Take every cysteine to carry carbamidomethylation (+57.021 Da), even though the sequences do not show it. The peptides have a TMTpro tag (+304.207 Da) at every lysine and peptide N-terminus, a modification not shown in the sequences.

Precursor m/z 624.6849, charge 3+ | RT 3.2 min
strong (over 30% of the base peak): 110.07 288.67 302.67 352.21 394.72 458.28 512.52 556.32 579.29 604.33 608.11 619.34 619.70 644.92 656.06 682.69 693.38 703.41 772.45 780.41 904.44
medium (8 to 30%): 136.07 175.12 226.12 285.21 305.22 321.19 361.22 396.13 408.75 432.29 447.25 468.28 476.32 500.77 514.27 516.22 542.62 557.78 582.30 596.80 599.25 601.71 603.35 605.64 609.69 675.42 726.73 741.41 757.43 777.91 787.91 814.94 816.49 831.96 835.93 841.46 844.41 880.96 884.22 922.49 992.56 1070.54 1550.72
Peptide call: QGNVLVISHQAVM(+15.99)R (90%)
Modified residues: oxidation on M13
Chemical formula: C74[13C]7H139N23[15N]2O23S
Precursor mass error: -2.3 ppm
Intensity explained: 28%
Bonds covered: 5 of 13
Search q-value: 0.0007
Taxon: Homo sapiens
Precursor neutral mass: 1871.033 Da
Interpreted peaks:
mz,ion
703.41,b4
604.33,b3
110.07,imm(H)
780.41,y7-64
556.32,y5-64
693.38,y6-64
603.35,precursor-64(3+)
175.12,y1
844.41,y7
816.49,b5
992.56,y9-64

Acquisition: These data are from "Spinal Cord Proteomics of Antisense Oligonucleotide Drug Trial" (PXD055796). The material is from Homo sapiens. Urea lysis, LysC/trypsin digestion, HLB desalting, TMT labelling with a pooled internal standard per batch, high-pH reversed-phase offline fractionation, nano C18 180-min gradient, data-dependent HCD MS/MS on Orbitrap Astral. Conditions of this sample: run type: fraction series; material: spinal cord tissue; extract: high-pH reversed-phase peptide fraction; fraction: 05. The digestion used trypsin. Tandem mass spectra were obtained on Orbitrap Astral by means of HCD fragmentation.